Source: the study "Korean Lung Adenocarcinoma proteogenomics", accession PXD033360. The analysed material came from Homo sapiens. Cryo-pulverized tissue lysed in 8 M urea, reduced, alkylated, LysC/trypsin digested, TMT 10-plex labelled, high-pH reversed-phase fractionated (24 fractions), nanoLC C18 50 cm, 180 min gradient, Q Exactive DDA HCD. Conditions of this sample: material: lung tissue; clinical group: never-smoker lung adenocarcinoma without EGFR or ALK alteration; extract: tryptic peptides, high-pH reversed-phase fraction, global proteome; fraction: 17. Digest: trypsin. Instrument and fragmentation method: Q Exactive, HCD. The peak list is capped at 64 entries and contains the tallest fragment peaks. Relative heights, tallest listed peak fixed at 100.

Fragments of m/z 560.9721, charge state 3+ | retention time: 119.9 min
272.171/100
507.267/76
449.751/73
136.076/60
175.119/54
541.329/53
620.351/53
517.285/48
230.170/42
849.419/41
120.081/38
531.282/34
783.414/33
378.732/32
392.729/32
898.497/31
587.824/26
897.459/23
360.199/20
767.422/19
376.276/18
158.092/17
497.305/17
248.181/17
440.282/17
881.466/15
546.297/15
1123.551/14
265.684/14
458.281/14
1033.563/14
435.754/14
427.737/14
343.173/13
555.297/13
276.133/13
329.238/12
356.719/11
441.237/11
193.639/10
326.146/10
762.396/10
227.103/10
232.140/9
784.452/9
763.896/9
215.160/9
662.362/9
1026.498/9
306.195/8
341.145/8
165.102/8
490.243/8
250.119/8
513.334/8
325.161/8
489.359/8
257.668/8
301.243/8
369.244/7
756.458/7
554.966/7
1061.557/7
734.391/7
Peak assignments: {"y4": 507.27, "b6++": 449.75, "immonium Y": 136.08, "y1": 175.12, "b3-NH3": 541.33, "y5": 620.35, "tag ion": 230.17, "immonium F": 120.08, "b7++": 531.28, "y6": 783.41, "b5++": 392.73, "b6": 898.50, "b8++": 587.82, "y7": 897.46, "y3": 360.20, "b5-NH3": 767.42, "y1-NH3": 158.09, "b2-NH3": 440.28, "b6-NH3": 881.47, "y9": 1123.55, "a7": 1033.56, "y3-NH3": 343.17, "precursor-NH3+++": 555.30, "int FQ": 276.13, "b6-NH3++": 441.24, "b1++": 193.64, "int PE": 227.10, "y2": 232.14, "b5": 784.45, "y8": 1026.50, "int PEN": 341.15, "y4-NH3": 490.24, "a5": 756.46, "precursor-H2O+++": 554.97, "b7": 1061.56}
Plausible peptides:
  [TMT6plex]-RATPENYLFQGR, 99%
Mods: a TMT 6/10/11-plex tag on the N-terminus | Chemical formula: C72[13C]4H118N21[15N]O21 | Monoisotopic mass: 1679.8946 Da | Explained intensity: 64% | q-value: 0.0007 | Protein match: HLA class II histocompatibility antigen, DP beta 1 chain (HLA-DPB1, P04440) | Position in protein: 30-41 | Precursor neutral mass: 1679.894 Da | Specificity: one end was not made by the enzyme